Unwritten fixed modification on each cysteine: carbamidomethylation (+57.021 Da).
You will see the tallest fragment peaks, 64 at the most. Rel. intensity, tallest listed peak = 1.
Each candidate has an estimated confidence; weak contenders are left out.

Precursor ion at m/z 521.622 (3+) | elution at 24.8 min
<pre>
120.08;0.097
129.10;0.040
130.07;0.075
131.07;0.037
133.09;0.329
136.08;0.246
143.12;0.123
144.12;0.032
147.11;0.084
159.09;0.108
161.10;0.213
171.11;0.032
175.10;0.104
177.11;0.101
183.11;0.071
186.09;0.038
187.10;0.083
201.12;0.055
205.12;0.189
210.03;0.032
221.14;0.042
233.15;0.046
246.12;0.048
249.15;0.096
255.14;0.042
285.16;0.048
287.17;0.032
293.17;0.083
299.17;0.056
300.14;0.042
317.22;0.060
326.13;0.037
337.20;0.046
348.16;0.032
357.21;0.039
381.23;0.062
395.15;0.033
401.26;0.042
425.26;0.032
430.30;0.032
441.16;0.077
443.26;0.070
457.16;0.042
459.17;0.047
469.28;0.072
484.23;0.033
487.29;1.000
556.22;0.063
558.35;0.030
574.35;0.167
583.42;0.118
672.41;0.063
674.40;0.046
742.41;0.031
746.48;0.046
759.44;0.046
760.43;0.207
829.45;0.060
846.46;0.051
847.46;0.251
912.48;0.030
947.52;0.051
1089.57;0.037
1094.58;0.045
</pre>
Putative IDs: {"AVNALFTSSNQIGLK": "likely, 65%", "AVNALFTSSNQLGLK": "unlikely, 35%"}
Neutral mass: 1561.844 Da
Peak identities, assuming the first: 120.08 -> imm. F, 129.10 -> y1-H2O+, 143.12 -> a2+, 147.11 -> y1+, 171.11 -> b2+, 285.16 -> b3+, 317.22 -> y3+, 430.30 -> y4+, 469.28 -> b5+, 558.35 -> y5+, 672.41 -> y6+, 742.41 -> y7-NH3+, 759.44 -> y7+, 829.45 -> y8-NH3+, 846.46 -> y8+, 947.52 -> y9+, 1094.58 -> y10+

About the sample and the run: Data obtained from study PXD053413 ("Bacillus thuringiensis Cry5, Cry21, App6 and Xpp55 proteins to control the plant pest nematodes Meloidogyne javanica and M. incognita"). This one is from Bacillus thuringiensis. The digestion used trypsin. MS instrument: TripleTOF 6600.